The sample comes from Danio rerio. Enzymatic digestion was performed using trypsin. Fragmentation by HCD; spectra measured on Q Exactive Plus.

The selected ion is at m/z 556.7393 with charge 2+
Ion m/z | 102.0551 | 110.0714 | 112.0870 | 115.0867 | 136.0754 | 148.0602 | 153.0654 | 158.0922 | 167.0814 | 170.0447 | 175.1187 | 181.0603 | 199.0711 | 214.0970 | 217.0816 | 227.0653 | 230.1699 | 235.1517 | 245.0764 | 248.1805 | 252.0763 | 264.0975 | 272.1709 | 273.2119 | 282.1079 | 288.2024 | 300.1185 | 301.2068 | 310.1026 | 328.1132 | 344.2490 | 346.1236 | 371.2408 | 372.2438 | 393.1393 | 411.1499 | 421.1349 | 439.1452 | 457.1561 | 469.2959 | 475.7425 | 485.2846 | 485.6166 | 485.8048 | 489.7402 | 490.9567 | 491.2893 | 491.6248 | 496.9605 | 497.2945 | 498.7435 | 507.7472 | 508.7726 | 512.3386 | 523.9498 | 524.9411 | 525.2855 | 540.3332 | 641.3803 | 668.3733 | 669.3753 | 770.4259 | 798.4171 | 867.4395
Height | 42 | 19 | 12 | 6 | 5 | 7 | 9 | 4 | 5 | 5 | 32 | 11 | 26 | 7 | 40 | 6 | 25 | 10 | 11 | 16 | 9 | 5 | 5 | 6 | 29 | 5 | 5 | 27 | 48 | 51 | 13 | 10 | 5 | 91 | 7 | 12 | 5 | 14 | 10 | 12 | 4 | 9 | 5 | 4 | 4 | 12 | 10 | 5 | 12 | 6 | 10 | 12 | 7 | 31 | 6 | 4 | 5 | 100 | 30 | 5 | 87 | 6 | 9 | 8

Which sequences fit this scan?
[TMT6plex]-AAPAEES[Phospho]E, 0.99

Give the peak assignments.
102.0551 immonium E, 148.0602 y1, 217.0816 y2-H3PO4, 230.1699 whole tag, 273.2119 a1, 301.2068 b1, 344.2490 a2, 346.1236 y3-H3PO4, 372.2438 b2, 469.2959 b3, 507.7472 p-H3PO4 2+, 512.3386 a4, 540.3332 b4, 641.3803 a5, 669.3753 b5, 770.4259 a6, 798.4171 b6, 867.4395 b7-H3PO4

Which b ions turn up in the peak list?
b1, b2, b3, b4, b5 and b6.